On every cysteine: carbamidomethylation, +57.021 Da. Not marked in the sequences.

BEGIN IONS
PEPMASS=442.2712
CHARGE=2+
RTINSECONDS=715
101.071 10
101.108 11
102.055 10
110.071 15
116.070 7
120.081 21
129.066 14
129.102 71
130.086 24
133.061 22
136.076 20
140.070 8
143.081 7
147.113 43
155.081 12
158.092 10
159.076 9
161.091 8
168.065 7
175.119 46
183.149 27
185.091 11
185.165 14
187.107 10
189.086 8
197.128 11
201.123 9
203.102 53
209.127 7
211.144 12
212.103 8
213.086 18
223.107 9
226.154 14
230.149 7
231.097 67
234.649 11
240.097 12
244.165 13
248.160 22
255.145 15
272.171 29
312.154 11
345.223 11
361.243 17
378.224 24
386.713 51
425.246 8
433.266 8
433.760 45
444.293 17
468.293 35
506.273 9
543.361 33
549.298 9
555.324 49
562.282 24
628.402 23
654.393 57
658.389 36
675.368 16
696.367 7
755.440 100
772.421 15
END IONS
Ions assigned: 101.11 = a_1 | 158.09 = y_1-NH3 | 175.12 = y_1 | 209.13 = b_2-NH3 | 226.15 = b_2 | 312.15 = internal PDV | 345.22 = y_3 | 378.22 = y_7++ | 433.27 = parent-H2O++ | 433.76 = parent-NH3++ | 444.29 = y_4 | 543.36 = y_5 | 658.39 = y_6 | 755.44 = y_7
Best match: KPDVVGIR
Estimated confidence: very high, 99%
Modified residues: none | Formula: C39H70N12O11 | Precursor mass error: -1.0 ppm | Species: Homo sapiens | Neutral mass: 882.528 Da | Residues whose order the peaks leave open: G6-I7

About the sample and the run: organism=Homo sapiens. Conditions of this sample: strain: HEK293T; material: cell lysate; extract: anti-FLAG immunoprecipitate, 3×FLAG peptide eluate; time: 48 h after transfection. The digest was prepared with trypsin. Run on Q Exactive HF, fragmented with HCD.